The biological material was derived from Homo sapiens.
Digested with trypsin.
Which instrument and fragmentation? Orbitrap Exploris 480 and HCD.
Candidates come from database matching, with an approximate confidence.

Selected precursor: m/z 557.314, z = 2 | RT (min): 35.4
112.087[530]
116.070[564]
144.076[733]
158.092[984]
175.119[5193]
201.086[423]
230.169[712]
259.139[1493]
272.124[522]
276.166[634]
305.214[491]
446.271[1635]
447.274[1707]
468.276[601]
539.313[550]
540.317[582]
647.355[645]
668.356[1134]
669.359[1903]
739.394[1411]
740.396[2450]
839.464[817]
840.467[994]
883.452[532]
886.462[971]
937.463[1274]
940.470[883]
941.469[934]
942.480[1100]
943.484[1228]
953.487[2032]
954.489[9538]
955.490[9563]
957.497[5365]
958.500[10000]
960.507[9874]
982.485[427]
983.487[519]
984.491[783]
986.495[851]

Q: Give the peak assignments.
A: y(1) at 175.119 | y(2) at 276.166 | y(4) at 446.271 | b(1) at 468.276 | b(2) at 539.313 | b(3) at 668.356 | b(4) at 739.394 | y(1)-NH3 at 158.092 | y(2)-NH3 at 259.139 | Imm-R-NH3 at 112.087 | intact tag at 305.214

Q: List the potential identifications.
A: [TMTpro]-YAEAVTR 0.99